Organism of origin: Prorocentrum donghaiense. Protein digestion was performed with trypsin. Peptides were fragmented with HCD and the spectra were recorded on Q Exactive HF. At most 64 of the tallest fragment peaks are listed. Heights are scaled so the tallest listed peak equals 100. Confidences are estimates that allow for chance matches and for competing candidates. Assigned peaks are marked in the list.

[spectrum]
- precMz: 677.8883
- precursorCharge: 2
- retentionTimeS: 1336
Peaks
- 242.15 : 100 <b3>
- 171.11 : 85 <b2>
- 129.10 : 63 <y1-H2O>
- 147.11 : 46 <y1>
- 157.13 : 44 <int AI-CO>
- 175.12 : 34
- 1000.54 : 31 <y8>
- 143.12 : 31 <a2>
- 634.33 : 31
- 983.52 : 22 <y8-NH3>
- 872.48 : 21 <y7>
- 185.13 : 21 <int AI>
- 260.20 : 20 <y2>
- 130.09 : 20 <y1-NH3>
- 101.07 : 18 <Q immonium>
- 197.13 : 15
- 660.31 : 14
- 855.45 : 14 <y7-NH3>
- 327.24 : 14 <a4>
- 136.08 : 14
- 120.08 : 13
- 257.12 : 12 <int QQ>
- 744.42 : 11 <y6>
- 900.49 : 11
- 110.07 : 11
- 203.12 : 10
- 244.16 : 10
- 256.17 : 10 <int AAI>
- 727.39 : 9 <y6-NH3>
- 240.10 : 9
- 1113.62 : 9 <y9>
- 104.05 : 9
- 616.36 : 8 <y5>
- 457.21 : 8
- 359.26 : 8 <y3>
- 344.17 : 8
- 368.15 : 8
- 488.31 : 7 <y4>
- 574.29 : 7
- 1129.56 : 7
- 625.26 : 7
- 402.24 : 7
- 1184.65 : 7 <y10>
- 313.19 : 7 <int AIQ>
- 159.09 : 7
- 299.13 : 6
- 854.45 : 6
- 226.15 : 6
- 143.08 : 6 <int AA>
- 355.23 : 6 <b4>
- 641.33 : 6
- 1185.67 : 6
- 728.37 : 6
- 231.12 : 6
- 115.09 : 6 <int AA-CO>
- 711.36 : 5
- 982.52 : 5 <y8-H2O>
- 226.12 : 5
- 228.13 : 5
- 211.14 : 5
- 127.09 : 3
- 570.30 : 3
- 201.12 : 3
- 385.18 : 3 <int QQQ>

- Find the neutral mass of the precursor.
  1353.762 Da, calculated as (m/z − 1.00728) × 2.

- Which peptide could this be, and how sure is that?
  VAAIQQQQEVLK - firm